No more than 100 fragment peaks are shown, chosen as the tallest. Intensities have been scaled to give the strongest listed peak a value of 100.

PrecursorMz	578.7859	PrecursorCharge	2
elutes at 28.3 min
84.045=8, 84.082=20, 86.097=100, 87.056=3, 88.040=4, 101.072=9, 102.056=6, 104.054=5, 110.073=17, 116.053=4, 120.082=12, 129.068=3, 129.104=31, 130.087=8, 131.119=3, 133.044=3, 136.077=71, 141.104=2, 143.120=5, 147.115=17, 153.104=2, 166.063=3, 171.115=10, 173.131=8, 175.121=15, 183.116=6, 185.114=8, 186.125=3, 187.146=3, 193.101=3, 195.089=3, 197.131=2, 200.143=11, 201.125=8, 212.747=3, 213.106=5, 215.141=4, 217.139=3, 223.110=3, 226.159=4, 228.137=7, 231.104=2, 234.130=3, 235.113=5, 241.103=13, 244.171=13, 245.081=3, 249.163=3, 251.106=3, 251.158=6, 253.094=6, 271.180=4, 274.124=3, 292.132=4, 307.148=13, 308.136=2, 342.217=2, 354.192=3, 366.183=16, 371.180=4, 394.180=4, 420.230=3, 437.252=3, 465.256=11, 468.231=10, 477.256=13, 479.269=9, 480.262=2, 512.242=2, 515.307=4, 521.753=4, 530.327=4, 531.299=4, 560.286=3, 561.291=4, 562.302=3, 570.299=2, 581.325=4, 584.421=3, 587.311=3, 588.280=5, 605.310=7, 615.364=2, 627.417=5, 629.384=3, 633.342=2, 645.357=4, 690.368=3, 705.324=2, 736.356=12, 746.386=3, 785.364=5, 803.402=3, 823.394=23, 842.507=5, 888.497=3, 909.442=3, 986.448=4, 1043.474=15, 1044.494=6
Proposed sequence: LGYSMQGLC(+57.02)K, probability 0.99
Mods: carbamidomethylation on C9 | Molecular formula: C49H81N13O15S2 | Theoretical neutral mass: 1155.5417 Da | Intensity explained: 51% | Bonds covered: 9 of 9 | Protein: Solute carrier family 25 member 3 (SLC25A3, Q00325) | Residues: 128-137 | Protein's organism: Homo sapiens | Measured neutral mass: 1155.557 Da | Specificity: one end was not made by the enzyme | Residues whose order the peaks leave open: none
Explained peaks: 147.115 (y1+) | 307.148 (y2+) | 420.230 (y3+) | 477.256 (y4+) | 605.310 (y5+) | 736.356 (y6+) | 823.394 (y7+) | 986.448 (y8+) | 1043.474 (y9+) | 171.115 (b2+) | 129.104 (y1-H2O+) | 130.087 (y1-NH3+) | 588.280 (y5-NH3+) | 153.104 (b2-H2O+) | 143.120 (a2+) | 223.110 (int. YS-CO) | 251.106 (int. YS) | 274.124 (int. LC(+57.02)) | 84.045 (imm(Q-NH3)) | 84.082 (imm(K-NH3)) | 86.097 (imm(L/I)) | 101.072 (imm(Q)) | 104.054 (imm(M)) | 133.044 (imm(C(cam))) | 136.077 (imm(Y))

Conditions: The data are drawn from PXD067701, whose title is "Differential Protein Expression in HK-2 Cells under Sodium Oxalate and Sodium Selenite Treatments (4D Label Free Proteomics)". Sample organism: Homo sapiens. The sample: strain: HK-2; material: cells; treatment: sodium oxalate. Proteins were digested with trypsin. The measurements used Q Exactive as the mass spectrometer and HCD for fragmentation.